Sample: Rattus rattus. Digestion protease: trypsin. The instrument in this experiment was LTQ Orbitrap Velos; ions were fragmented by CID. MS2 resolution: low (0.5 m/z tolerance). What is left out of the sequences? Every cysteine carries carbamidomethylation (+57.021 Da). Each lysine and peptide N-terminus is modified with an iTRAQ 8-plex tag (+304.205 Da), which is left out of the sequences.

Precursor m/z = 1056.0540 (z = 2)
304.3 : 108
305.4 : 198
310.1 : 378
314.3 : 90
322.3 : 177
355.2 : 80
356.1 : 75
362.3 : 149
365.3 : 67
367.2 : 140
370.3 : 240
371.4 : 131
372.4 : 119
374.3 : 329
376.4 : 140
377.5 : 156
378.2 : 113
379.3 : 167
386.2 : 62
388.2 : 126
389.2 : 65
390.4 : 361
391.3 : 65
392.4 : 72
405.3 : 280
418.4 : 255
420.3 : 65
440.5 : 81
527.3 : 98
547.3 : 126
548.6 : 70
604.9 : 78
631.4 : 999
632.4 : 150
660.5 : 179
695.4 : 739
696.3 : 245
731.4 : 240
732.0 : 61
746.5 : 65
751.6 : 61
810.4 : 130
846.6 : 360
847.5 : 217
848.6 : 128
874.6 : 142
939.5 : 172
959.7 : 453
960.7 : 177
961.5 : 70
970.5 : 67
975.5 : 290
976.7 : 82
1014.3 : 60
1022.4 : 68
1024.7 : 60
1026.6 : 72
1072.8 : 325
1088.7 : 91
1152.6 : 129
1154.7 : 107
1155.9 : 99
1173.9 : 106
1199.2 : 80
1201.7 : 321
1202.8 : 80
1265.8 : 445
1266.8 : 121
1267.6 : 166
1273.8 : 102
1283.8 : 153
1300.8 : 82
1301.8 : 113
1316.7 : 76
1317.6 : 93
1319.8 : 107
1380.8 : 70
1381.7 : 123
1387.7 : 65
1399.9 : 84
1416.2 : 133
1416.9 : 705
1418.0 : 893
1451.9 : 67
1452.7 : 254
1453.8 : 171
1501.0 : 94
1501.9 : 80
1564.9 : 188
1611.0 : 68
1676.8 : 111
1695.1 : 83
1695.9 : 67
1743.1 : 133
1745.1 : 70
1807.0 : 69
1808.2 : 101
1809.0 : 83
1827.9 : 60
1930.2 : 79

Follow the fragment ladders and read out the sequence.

The precursor, m/z 1056.0540 with charge state 2+, has neutral mass 2110.093 Da.

y series read C-terminus first; origin at water plus a proton (19.018):
y2 322.3: +303.3 = a gap that may be F + R, or M(+15.99) + R (this step gives no order)
y ion 695.4: +373.1 = a stretch of undetermined residues
y ion 810.4: +115.0 = D
y ion 1152.6: +342.2 = a gap that may be R + W (this step gives no order)
y ion 1265.8: +113.2 = L/I
y ion 1380.8: +115.0 = D
y ion 1451.9: +71.1 = A
y ion 1564.9: +113.0 = L/I
Mass difference, last y ion to MH+: 546.2 = a gap that may be E + L/I, or N + Q, after taking off the terminal +304.21 (this step gives no order)

b series, read from the N-terminus, starting from a proton (1.007):
b1 418.4: +417.4 = L/I with the terminal +304.21
b2 547.3: +128.9 = E
b3 660.5: +113.2 = L/I
b ion 846.6: +186.1 = a gap that may be W, or A + D, or E + G, or S + V (this step gives no order)
b ion 959.7: +113.1 = L/I
b ion 1072.8: +113.1 = L/I
b ion 1173.9: +101.1 = T
b ion 1301.8: +127.9 = Q
b ion 1416.9: +115.1 = D

So far the sequence reads LELADLLTQD<gap 373.1><gap 303.3>, with masses in place of the unread parts. L stands for leucine or isoleucine, which have the same mass.

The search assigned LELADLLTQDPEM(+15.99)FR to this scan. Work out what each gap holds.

373.1 Da is PEM(+15.99), whose residues add up to 373.131.
303.3 Da is FR, whose residues add up to 303.170.
Whole peptide: calculated 2110.092 Da, measured 2110.093.

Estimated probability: 99%
Matched peaks: 304.3 [y2-H2O], 305.4 [y2-NH3], 322.3 [y2], 390.4 [a1], 418.4 [b1], 547.3 [b2], 660.5 [b3], 695.4 [y5], 696.3 [y5 isotope], 810.4 [y6], 846.6 [b5], 959.7 [b6], 960.7 [b6 isotope], 1072.8 [b7], 1152.6 [y9], 1173.9 [b8], 1265.8 [y10], 1266.8 [y10 isotope], 1283.8 [b9-H2O], 1301.8 [b9], 1380.8 [y11], 1399.9 [b10-NH3], 1416.9 [b10], 1451.9 [y12], 1564.9 [y13]